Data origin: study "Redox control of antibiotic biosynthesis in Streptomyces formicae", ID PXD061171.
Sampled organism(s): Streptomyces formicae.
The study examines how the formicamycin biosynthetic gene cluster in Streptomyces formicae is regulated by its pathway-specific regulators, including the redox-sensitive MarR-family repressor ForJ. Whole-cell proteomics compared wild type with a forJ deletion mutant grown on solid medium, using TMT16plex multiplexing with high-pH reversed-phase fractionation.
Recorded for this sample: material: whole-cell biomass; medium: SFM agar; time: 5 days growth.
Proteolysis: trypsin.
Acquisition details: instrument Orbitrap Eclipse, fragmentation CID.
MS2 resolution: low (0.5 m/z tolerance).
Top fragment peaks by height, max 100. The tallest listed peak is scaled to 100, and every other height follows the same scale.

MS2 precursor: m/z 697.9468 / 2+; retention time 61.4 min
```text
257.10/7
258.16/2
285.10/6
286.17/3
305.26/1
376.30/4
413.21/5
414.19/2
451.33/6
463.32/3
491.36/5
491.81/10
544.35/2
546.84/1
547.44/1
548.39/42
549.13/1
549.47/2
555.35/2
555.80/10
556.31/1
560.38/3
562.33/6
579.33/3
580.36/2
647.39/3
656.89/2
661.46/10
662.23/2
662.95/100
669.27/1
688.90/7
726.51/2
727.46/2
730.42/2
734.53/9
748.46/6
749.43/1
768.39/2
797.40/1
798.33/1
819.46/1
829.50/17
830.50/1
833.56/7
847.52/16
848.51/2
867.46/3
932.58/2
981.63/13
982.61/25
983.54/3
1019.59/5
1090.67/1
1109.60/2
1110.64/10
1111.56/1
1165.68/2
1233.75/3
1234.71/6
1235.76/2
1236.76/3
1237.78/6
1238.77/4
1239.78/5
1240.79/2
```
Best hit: (tmtpro)-ASVVSVPK(tmtpro)
Est. probability: 99%
Molecular formula: C51[13C]14H113N11[15N]4O17; Theoretical neutral mass: 1393.8790 Da; Explained intensity: 32%; Bond coverage: 7 of 7
Peak annotations: 376.30 b1, 451.33 y1, 463.32 b2, 548.39 y2, 562.33 b3, 647.39 y3, 661.46 b4, 734.53 y4, 748.46 b5, 749.43 b5 M+1, 829.50 b6-H2O, 830.50 b6-H2O M+1, 833.56 y5, 847.52 b6, 848.51 b6 M+1, 1019.59 y7